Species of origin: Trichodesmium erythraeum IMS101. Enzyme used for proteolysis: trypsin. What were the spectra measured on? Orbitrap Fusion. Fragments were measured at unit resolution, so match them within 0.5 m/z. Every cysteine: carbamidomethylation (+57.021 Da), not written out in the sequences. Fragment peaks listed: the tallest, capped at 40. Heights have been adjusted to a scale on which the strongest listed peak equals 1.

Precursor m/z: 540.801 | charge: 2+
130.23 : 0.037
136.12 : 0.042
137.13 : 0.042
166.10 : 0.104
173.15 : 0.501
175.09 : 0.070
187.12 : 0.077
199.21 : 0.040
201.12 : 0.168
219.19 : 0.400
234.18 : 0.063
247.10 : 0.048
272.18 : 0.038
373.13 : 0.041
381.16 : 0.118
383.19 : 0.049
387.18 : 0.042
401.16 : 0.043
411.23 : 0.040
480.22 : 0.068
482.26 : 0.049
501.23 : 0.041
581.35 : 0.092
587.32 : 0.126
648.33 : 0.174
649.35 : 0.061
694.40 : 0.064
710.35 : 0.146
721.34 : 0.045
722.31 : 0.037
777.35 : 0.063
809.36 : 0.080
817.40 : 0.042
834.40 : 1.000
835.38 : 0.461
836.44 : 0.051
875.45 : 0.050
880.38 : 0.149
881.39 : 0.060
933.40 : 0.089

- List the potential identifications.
  SLADITVFSK
How sure: 0.99

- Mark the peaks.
  173.15 is a2; 201.12 is b2; 234.18 is y2; 272.18 is b3; 381.16 is y3; 387.18 is b4; 480.22 is y4; 482.26 is b5-H2O; 581.35 is y5; 694.40 is y6; 809.36 is y7; 880.38 is y8; 881.39 is y8 iso1